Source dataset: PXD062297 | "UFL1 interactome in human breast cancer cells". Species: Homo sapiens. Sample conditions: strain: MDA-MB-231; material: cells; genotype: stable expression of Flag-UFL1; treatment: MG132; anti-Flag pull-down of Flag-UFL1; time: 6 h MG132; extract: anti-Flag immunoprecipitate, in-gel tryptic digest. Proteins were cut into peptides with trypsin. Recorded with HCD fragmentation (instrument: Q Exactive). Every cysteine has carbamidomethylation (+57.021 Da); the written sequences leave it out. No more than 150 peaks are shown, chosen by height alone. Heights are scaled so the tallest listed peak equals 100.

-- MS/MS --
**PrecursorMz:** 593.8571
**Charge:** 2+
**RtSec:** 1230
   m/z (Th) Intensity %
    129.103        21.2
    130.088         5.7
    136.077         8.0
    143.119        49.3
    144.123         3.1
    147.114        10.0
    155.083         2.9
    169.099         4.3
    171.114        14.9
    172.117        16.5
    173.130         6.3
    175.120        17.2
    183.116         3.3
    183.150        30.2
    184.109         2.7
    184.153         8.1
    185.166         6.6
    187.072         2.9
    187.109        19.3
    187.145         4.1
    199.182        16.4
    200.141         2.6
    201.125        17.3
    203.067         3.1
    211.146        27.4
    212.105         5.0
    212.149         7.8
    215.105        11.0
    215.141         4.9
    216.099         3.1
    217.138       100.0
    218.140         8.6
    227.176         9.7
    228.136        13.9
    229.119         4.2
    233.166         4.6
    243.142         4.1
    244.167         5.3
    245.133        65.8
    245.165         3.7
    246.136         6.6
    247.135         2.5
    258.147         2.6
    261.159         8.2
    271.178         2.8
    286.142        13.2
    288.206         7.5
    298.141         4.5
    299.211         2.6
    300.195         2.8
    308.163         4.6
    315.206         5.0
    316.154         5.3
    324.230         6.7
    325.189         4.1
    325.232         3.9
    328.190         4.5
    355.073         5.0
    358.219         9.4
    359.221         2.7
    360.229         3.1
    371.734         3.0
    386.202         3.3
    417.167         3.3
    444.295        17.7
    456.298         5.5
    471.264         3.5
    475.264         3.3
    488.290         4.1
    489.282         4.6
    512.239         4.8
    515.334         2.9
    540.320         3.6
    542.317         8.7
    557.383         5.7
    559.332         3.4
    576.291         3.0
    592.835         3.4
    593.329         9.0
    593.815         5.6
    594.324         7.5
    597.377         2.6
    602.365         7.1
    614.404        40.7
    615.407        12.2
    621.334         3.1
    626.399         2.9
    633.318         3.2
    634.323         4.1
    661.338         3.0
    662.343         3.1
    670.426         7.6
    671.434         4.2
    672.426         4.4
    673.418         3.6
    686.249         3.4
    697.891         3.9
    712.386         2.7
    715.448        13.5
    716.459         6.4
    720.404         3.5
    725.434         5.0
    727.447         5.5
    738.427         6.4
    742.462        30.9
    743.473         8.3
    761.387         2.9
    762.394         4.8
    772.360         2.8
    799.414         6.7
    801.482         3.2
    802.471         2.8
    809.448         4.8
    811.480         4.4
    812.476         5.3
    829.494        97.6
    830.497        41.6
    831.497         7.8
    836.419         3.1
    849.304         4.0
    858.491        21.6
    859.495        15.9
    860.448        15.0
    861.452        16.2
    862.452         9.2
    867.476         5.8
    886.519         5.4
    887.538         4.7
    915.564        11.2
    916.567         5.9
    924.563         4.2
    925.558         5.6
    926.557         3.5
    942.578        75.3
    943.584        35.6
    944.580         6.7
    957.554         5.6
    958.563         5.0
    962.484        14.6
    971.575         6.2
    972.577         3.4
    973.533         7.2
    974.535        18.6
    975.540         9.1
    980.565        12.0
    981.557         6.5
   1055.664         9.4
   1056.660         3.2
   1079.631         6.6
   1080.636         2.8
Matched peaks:
| m/z | ion |
|---|---|
| 217.138 | a2 |
| 829.494 | y8 |
| 942.578 | y9 |
| 245.133 | b2 |
| 830.497 | y8 13C |
| 614.404 | y6 |
| 943.584 | y9 13C |
| 742.462 | y7 |
| 444.295 | y4 |
| 201.125 | internal-LS |
| 175.120 | y1 |
| 199.182 | internal-LL-CO |
| 228.136 | internal-GLG |
| 615.407 | y6 13C |
| 227.176 | internal-LL |
| 1055.664 | y10 |
| 358.219 | b3 |
| 218.140 | a2 13C |
| 831.497 | y8 13C2 |
| 288.206 | y2 |
| 944.580 | y9 13C2 |
| 246.136 | b2 13C |
| 173.130 | internal-LS-CO |
| 557.383 | y5 |
| 925.558 | y9-NH3 |
| 725.434 | y7-NH3 |
| 811.480 | y8-H2O |
| 924.563 | y9-H2O |
| 926.557 | y9-NH3 13C |
| 1056.660 | y10 13C |
| 216.099 | internal-SQ |
| 371.734 | y7 2+ |
| 271.178 | y2-NH3 |
| 359.221 | b3 13C |
| 597.377 | y6-NH3 |
Proposed peptide: MLLSQGLGVLR, 0.99
Mods: none | Formula: C52H95N15O14S | Theoretical neutral mass: 1185.6904 Da | Mass error: +7.8 ppm | Intensity explained: 47% | Bond coverage: 9 of 10 | Observed mass: 1185.700 Da
Likely also present: GLDVDSLVIEHIQVNK, charge 3, m/z 593.66; its peaks: y1 147.114, b2 171.114, y2 261.159, b3 286.142, y3 360.229, y4 488.290, y6 738.427, y7 867.476, y8 980.565, y9 1079.631